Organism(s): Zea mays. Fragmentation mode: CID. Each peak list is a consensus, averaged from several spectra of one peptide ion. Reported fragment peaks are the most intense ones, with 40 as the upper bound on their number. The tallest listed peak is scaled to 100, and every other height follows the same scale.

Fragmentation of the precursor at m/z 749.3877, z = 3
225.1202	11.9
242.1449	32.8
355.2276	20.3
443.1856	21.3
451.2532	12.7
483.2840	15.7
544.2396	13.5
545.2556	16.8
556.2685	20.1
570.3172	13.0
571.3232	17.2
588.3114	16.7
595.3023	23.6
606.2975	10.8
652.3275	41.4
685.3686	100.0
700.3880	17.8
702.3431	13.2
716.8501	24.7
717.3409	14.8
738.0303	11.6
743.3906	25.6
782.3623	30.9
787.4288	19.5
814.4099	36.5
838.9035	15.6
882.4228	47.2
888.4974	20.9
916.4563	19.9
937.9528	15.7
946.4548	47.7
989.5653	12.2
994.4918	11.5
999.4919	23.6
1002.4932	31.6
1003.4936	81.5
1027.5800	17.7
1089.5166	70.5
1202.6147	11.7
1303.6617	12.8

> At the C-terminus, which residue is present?
R, that is, arginine.

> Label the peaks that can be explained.
451.2532 is y3 +YIR, 588.3114 is y4 +H, 685.3686 is y5 +P, 814.4099 is y6 +E, 1002.4932 is y8 +ST, 1089.5166 is y9 +S, 545.2556 is y9++, 1202.6147 is y10 +L, 1303.6617 is y11 +T, 652.3275 is y11++, 716.8501 is y12++ +E, 782.3623 is y13++ +M, 838.9035 is y14++ +L, 882.4228 is y15++ +S, 946.4548 is y16++ +Q, 242.1449 is b2 +LQ, 355.2276 is b3 +L, 483.2840 is b4 +Q, 570.3172 is b5 +S, 937.9528 is y16-NH3++, 994.4918 is y17-NH3++, 225.1202 is b2-NH3, 743.3906 is precursor-H2O+++, 717.3409 is y12++ 13C

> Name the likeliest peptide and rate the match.
LQLQSLMETLSSTEPHYIR
Confidence: very high, 99%
Not ruled out: -

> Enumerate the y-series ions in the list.
y3, y4, y5, y6, y8, y9, y10, y11, y12, y13, y14, y15 and y16.

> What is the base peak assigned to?
m/z 685.3686 is due to y5, that is, the last 5 residues (PHYIR), charge 1+.